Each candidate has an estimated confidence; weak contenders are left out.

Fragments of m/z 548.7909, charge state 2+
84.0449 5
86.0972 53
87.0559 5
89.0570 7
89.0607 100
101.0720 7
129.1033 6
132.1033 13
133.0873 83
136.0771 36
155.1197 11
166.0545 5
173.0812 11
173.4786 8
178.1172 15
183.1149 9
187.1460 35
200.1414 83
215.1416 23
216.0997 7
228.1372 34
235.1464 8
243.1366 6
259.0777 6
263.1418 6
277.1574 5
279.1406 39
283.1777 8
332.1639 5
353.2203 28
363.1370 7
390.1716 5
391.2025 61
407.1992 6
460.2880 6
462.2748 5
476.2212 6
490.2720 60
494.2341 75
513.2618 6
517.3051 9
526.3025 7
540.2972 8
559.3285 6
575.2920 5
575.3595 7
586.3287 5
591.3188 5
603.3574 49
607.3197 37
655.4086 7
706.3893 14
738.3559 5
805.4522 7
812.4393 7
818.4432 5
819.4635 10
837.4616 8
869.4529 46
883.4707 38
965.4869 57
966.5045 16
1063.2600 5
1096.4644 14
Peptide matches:
1) NLYVISQM[+15.9949]L	confident
PTMs: oxidation on M8
Elemental formula: C49H81N11O15S
Precursor mass error: +3.5 ppm
Matched intensity: 61%
Precursor neutral mass: 1095.567 Da
Interpreted peaks: 84.0449 -> Q-NH3 immonium, 86.0972 -> L/I immonium, 87.0559 -> a1, 101.0720 -> Q immonium, 132.1033 -> y1, 136.0771 -> Y immonium, 200.1414 -> a2, 215.1416 -> y2-CH4SO, 216.0997 -> internal-SQ, 228.1372 -> b2, 235.1464 -> internal-YV-CO, 263.1418 -> internal-YV, 277.1574 -> internal-LY, 279.1406 -> y2, 363.1370 -> internal-SQM[+15.9949], 390.1716 -> y3-NH3, 391.2025 -> b3, 407.1992 -> y3, 462.2748 -> a4, 476.2212 -> y4-H2O, 490.2720 -> b4, 494.2341 -> y4, 575.3595 -> a5, 586.3287 -> b5-NH3, 603.3574 -> b5, 607.3197 -> y5, 706.3893 -> y6, 805.4522 -> y7-CH4SO, 818.4432 -> b7, 869.4529 -> y7, 965.4869 -> b8

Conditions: In terms of species, the sample is from Homo sapiens. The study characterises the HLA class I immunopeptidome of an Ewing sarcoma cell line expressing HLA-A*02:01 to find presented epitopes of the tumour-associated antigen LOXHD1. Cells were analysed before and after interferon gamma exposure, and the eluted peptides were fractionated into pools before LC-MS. Recorded for this sample: run type: fraction series; strain: SK-N-MC expressing HLA-A*02:01; material: cells; health: Ewing sarcoma; treatment: untreated; extract: HLA class I peptides (bb7.2 immunoprecipitation); fraction: 8. The analysis was done without digesting the sample with a protease. Tandem mass spectra were obtained on Orbitrap Fusion.